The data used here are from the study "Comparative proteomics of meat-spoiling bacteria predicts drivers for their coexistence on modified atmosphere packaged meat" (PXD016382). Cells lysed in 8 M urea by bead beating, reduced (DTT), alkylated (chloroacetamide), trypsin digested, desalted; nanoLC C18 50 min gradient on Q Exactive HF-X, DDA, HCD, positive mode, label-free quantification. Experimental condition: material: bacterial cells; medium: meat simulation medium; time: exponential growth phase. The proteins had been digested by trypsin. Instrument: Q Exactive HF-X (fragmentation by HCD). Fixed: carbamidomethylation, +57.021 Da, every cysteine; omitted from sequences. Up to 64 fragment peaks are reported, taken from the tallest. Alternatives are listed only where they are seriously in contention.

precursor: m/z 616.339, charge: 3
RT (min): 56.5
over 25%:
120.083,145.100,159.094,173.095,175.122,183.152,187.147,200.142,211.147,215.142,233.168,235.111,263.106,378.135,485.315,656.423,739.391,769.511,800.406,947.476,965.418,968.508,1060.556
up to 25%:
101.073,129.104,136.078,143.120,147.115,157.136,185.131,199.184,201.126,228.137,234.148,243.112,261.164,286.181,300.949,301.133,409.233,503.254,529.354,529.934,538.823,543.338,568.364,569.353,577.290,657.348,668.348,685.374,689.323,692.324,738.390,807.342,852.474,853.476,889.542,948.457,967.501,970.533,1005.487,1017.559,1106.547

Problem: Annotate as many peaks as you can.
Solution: 147.115 = y1; 234.148 = y2; 577.290 = y5; 692.324 = y6; 807.342 = y7; 965.418 = y9; 543.338 = b5; 656.423 = b6; 769.511 = b7; 129.104 = y1-H2O; 569.353 = b11-H2O++; 120.083 = Imm-F

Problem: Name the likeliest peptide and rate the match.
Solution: KPFAVLLLGTDN(deam)DLDSK
Certainty: high
Next best: n/a

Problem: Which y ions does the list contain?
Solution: y1, y2, y5, y6, y7 and y9.

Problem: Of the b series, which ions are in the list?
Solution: b5, b6 and b7.

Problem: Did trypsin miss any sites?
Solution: None.

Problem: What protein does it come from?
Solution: Putative teichoic acid-peptidoglycan tethering enzyme with transcription regulator domain (BTBSAS_60086, A0A2X0QNQ0, Brochothrix thermosphacta), residues 65 to 81 (shared; other genes: 1).